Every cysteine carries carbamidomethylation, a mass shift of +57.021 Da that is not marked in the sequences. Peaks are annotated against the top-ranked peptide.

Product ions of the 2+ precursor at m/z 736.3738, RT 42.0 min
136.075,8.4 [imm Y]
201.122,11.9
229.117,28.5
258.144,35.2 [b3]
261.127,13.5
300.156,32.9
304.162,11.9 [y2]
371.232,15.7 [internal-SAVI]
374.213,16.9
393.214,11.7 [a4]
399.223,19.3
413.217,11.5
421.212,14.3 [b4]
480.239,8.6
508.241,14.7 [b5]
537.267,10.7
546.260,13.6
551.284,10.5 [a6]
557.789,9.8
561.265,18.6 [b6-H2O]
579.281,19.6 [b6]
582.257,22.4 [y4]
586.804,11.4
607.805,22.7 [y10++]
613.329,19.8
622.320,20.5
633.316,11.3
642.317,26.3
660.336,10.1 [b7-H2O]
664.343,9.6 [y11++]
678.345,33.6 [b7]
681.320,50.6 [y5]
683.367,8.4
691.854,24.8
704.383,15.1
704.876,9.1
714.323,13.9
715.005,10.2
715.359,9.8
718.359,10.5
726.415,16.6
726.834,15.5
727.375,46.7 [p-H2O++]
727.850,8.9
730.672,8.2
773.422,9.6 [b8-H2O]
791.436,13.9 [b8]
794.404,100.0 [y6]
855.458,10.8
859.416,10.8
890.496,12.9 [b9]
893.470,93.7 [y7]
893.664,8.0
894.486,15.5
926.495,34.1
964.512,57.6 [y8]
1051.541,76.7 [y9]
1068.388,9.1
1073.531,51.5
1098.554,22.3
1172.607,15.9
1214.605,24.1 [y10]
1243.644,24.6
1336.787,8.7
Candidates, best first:
1. SGLYSAVIVYDER (confidence 0.99)
Calculated monoisotopic mass: 1470.7355 Da
Precursor error: -1.6 ppm
Matched intensity: 54%
Backbone bonds with an ion: 9 of 12
Order not shown by the fragments: S1-G2, Y10-D11, E12-R13

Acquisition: Experimental condition: run type: standard. Fragmentation used: HCD. No biological sample was used; the peptides were synthesised.